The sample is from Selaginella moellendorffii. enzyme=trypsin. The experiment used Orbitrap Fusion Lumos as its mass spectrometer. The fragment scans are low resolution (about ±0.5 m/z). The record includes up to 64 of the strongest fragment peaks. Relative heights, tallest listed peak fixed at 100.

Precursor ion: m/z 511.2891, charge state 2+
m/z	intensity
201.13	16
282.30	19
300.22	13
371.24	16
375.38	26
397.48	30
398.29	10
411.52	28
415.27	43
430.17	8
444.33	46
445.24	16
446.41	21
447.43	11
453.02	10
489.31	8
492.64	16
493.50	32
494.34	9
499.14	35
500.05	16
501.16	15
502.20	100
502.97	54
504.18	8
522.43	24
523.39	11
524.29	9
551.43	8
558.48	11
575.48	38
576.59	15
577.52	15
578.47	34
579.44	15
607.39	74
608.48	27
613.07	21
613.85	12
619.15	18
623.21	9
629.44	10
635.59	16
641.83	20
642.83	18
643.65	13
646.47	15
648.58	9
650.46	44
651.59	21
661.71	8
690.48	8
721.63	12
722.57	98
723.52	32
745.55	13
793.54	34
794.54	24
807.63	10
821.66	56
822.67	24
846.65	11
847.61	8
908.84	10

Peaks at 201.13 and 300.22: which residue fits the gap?
The spacing comes out at 99.09. That corresponds to valine (V), residue mass 99.07.

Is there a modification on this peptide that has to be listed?
No, none.

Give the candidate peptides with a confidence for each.
LSVFEASLR (prob. 0.99)

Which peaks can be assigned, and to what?
201.13 is b2, 282.30 is b3-H2O, 300.22 is b3, 375.38 is y3, 411.52 is y7(2+), 446.41 is y4, 502.20 is p-H2O(2+), 558.48 is b5-H2O or y5-NH3, 575.48 is y5, 576.59 is y5 isotope, 629.44 is b6-H2O, 722.57 is y6, 723.52 is y6 isotope, 821.66 is y7, 822.67 is y7 isotope, 847.61 is b8

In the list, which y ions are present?
y3, y4, y5, y6 and y7.